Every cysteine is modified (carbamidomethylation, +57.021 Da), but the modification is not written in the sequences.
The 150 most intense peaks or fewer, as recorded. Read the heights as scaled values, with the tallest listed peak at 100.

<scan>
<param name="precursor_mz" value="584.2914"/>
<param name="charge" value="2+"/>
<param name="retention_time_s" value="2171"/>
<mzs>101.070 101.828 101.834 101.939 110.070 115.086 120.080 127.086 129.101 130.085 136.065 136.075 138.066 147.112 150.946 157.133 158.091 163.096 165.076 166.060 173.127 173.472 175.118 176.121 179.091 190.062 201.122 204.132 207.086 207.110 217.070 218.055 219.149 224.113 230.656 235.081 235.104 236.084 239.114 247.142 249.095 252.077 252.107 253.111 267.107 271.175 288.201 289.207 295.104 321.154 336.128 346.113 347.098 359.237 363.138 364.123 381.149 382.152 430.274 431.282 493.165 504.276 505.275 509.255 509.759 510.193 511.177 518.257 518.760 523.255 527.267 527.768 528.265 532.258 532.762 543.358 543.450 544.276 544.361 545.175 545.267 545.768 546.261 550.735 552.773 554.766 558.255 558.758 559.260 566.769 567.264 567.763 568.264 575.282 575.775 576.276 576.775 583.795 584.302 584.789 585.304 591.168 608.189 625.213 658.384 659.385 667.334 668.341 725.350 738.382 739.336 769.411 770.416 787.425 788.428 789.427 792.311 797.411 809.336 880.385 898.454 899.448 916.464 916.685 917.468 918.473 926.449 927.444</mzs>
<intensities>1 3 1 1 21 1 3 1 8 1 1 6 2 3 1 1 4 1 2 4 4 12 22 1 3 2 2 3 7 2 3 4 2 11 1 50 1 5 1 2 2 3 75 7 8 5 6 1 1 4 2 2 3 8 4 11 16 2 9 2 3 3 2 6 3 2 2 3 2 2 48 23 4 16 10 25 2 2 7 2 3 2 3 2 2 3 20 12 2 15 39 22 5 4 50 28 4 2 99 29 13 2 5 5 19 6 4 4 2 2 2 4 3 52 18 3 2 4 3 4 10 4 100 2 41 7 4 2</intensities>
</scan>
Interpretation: NHEEDLAALR
Confidence: firm
Modifications: none
Formula: C48H78N16O18
Calculated monoisotopic mass: 1166.5680 Da
Precursor error: +0.2 ppm
Backbone bonds with an ion: 9 of 9
Precursor neutral mass: 1166.568 Da
Stretches of unproven order: none
Identified fragments: 175.118 = y_1, 288.201 = y_2, 359.237 = y_3, 430.274 = y_4, 543.358 = y_5, 658.384 = y_6, 787.425 = y_7, 916.464 = y_8, 527.267 = y_9²⁺, 252.107 = b_2, 381.149 = b_3, 510.193 = b_4, 625.213 = b_5, 809.336 = b_7, 158.091 = y_1-NH3, 271.175 = y_2-NH3, 769.411 = y_7-H2O, 898.454 = y_8-H2O, 518.257 = y_9-H2O²⁺, 235.081 = b_2-NH3, 363.138 = b_3-H2O, 364.123 = b_3-NH3, 493.165 = b_4-NH3, 608.189 = b_5-NH3, 792.311 = b_7-NH3, 224.113 = a_2, 575.282 = precursor-H2O²⁺, 575.775 = precursor-NH3²⁺, 239.114 = int HE-CO, 249.095 = int HE-H2O, 267.107 = int HE, 511.177 = int HEED, 110.070 = immonium H, 176.121 = y_1 13C, 236.084 = b_2-NH3 13C, 253.111 = b_2 13C, 289.207 = y_2 13C, 382.152 = b_3 13C, 518.760 = y_9-H2O²⁺ 13C, 527.768 = y_9²⁺ 13C, 528.265 = y_9²⁺ 13C2, 544.361 = y_5 13C, 576.276 = precursor-NH3²⁺ 13C, 576.775 = precursor-NH3²⁺ 13C2, 659.385 = y_6 13C, 770.416 = y_7-H2O 13C, 788.428 = y_7 13C, 789.427 = y_7 13C2, 917.468 = y_8 13C, 918.473 = y_8 13C2

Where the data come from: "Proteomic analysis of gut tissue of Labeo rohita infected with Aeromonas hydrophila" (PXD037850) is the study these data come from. The sample analysed here came from Labeo rohita. The digesting enzyme was trypsin. Measured on Orbitrap Fusion (HCD).